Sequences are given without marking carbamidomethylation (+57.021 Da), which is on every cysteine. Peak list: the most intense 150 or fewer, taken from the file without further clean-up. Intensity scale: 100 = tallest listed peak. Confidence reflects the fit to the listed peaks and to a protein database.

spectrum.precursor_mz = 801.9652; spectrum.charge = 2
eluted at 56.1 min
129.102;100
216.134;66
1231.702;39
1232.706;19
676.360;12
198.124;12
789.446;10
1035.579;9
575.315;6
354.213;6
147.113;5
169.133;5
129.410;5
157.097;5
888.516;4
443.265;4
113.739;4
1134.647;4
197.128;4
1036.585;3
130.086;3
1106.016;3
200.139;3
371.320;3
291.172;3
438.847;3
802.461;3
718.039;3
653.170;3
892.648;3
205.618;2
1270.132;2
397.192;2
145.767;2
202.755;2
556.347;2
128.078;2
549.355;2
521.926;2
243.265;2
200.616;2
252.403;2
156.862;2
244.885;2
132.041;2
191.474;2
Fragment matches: 147.11 = y1 +K, 575.32 = y6, 676.36 = y7 +T, 789.45 = y8 +I, 888.52 = y9 +V, 1035.58 = y10 +F, 1134.65 = y11 +V, 1231.70 = y12 +P, 157.10 = b2 +GV, 130.09 = y1-NH3, 200.14 = y2-H2O, 354.21 = b4-H2O, 129.10 = a2, 216.13 = a3, 169.13 = int. PV-CO, 197.13 = int. PV, 443.27 = int. PVFV, 556.35 = int. PVFVI, 1036.59 = y10 iso1, 1232.71 = y12 iso1
Possible sequences:
1. GVSKPVFVITTGAQAK [0.99]
PTMs: none | Share of listed intensity explained: 80% | Residues the ladder does not order: G1-V2, S3-K4, T11-A15

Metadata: Enzymatic digestion was performed using trypsin. Note that the instrument was Q Exactive.